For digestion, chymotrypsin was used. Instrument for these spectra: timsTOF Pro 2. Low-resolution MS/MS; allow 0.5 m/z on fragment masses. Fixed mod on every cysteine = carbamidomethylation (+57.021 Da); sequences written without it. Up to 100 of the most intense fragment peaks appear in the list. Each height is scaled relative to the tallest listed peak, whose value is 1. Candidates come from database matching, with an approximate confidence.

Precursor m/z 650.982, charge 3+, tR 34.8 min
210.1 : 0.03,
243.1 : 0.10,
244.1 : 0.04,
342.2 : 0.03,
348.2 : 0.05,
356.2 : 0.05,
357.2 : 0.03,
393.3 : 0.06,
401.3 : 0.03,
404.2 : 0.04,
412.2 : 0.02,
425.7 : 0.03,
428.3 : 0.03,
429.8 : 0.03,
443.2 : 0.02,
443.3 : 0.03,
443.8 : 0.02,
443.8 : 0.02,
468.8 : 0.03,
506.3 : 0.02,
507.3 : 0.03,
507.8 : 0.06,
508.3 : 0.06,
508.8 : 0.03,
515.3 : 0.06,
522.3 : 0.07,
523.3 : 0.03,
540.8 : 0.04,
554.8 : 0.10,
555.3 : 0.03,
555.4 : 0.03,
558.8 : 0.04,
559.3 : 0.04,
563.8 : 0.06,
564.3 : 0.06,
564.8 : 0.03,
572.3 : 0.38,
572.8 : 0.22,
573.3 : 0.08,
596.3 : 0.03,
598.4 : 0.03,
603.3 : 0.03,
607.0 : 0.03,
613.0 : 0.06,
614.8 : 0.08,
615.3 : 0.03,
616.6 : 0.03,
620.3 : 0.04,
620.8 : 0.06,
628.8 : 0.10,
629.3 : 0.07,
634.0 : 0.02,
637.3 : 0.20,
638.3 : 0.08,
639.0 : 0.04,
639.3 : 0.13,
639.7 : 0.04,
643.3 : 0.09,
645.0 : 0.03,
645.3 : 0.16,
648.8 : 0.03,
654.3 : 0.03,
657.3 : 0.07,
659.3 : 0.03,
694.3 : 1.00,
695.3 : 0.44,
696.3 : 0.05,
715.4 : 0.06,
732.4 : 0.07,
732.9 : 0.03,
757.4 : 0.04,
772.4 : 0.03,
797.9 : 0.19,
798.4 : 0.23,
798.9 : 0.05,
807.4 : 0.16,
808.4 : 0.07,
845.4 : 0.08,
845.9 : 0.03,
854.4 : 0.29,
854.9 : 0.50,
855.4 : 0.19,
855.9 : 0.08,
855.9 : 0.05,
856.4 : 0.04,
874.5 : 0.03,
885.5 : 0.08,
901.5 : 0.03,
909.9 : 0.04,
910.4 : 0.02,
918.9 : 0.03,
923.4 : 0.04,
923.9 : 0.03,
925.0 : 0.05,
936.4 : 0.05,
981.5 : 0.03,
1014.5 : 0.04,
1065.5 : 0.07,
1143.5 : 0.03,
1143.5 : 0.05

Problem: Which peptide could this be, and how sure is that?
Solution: NEISGQSVAEQLQKADAY [99%]

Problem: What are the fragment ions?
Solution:
m/z 572.3: b11²⁺
m/z 628.8: b12²⁺
m/z 629.3: b6
m/z 645.3: precursor-H2O³⁺
m/z 797.9: y15²⁺
m/z 854.4: y16²⁺
m/z 885.5: b17²⁺
m/z 936.4: y8
m/z 1065.5: y9
m/z 1143.5: b11

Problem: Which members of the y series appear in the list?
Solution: y8, y9, y15 and y16.

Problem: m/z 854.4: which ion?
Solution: It is y16²⁺ at m/z 854.4: the last 16 residues (ISGQSVAEQLQKADAY), charge 2+.

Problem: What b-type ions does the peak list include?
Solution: b6, b11, b12 and b17.

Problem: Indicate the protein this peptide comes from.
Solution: Nesprin-2 (SYNE2, Q8WXH0), residues 4661 to 4678.